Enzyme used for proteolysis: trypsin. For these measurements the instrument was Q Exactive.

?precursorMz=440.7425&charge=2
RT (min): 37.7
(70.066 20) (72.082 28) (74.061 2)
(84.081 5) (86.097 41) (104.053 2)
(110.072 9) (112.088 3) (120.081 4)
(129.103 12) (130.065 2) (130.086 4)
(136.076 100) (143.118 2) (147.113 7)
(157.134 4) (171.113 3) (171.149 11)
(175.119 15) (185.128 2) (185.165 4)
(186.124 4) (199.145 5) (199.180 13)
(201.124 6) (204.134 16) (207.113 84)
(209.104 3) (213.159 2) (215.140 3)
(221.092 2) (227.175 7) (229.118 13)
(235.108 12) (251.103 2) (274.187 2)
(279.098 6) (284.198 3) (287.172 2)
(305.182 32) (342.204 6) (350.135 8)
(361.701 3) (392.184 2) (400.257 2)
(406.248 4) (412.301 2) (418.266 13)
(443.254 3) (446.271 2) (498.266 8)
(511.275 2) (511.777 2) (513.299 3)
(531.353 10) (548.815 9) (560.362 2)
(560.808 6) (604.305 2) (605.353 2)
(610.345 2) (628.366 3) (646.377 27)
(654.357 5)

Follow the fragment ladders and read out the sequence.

Precursor: m/z 440.7425; charge: 2+; neutral mass: 879.470 Da.

y ions, from the C-terminus, starting at water plus a proton (19.018):
y1 147.113: +128.095 = K
y2 204.134: +57.021 = G
y3 305.182: +101.048 = T
y4 418.266: +113.084 = L/I
y5 531.353: +113.087 = L/I
y6 646.377: +115.024 = D
The last y ion falls 234.10 short of MH+, which corresponds to perhaps A + Y, or F + S, or H + P (order unknown)

b ladder, read from the N-terminal end, beginning with a proton (1.007):
b2 235.108: +234.101 = perhaps A + Y, or F + S, or H + P (order unknown)
b3 350.135: +115.027 = D

From these steps alone: [234.101]DLLTGK. Mass does not tell L from I, so L stands for either.

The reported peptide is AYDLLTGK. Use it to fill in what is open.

- AY: calculated 234.100, observed 234.101
The whole peptide comes to 879.470 Da, against 879.470 measured.

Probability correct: 99%
Peak identities:
immonium T: 74.061
immonium K-NH3: 84.081
immonium L/I: 86.097
y_1-H2O: 129.103
y_1-NH3: 130.086
immonium Y: 136.076
y_1: 147.113
y_2-H2O: 186.124
internal LL-CO: 199.180
y_4-NH3 2+: 201.124
y_2: 204.134
a_2: 207.113
internal LT: 215.140
internal LL: 227.175
internal DL: 229.118
b_2: 235.108
internal YD-CO: 251.103
internal YD: 279.098
y_3-H2O: 287.172
y_3: 305.182
internal DLL: 342.204
b_3: 350.135
internal YDL: 392.184
y_4-H2O: 400.257
y_4: 418.266
y_5: 531.353
y_6-H2O: 628.366
y_6: 646.377